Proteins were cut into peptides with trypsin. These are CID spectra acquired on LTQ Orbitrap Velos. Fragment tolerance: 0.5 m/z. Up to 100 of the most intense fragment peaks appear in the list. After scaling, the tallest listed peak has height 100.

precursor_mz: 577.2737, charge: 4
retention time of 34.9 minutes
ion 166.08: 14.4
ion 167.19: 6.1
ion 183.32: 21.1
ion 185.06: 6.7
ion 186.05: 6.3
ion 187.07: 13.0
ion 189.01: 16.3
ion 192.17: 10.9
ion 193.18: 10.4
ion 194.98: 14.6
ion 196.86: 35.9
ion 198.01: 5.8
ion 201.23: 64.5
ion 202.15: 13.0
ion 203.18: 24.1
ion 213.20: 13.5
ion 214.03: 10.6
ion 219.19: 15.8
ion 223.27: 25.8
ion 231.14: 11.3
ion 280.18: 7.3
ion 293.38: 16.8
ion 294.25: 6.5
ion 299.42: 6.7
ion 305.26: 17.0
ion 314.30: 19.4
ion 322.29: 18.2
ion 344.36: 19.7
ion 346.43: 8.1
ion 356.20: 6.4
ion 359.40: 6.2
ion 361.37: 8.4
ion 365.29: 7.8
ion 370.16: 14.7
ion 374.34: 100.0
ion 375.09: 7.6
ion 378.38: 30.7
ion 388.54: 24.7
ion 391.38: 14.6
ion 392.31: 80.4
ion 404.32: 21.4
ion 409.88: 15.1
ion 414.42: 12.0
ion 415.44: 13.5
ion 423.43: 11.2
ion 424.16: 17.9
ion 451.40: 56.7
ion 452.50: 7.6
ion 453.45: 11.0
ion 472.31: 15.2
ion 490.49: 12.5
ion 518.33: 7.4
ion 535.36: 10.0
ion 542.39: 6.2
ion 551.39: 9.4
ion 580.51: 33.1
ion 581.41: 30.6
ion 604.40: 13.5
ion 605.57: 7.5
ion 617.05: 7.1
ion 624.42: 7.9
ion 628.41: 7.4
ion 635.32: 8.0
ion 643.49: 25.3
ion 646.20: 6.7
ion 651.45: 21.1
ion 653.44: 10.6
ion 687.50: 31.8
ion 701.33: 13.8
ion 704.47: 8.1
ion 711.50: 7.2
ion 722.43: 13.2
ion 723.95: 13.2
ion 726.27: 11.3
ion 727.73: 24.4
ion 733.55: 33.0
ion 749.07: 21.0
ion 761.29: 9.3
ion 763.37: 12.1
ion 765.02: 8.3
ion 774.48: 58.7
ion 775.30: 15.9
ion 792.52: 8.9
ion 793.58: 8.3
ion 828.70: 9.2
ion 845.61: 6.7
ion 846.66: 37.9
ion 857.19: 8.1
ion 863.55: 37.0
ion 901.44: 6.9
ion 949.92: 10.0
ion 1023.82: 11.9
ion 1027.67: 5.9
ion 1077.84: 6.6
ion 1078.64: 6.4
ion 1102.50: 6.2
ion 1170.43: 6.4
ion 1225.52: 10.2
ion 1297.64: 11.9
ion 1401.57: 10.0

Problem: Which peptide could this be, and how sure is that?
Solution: [iTRAQ8plex]-SPDTSAYC[Carbamidomethyl]YETM[Oxidation]EK[iTRAQ8plex] [0.99]

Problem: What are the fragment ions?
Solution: 451.40 -> y1, 580.51 -> y2, 722.43 -> y8++, 392.31 -> b1, 196.86 -> b1++, 604.40 -> b3, 792.52 -> b5, 863.55 -> b6, 749.07 -> y9-H2O++, 687.50 -> b4-H2O, 774.48 -> b5-H2O, 845.61 -> b6-H2O, 452.50 -> y1 isotope, 775.30 -> b5-H2O isotope

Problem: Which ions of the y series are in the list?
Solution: y1, y2 and y8.

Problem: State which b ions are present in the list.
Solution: b1, b3, b5 and b6.

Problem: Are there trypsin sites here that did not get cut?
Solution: None present.

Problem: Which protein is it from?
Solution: Microtubule-associated protein 1B (Map1b, P15205, Rattus norvegicus), residues 2027 to 2040.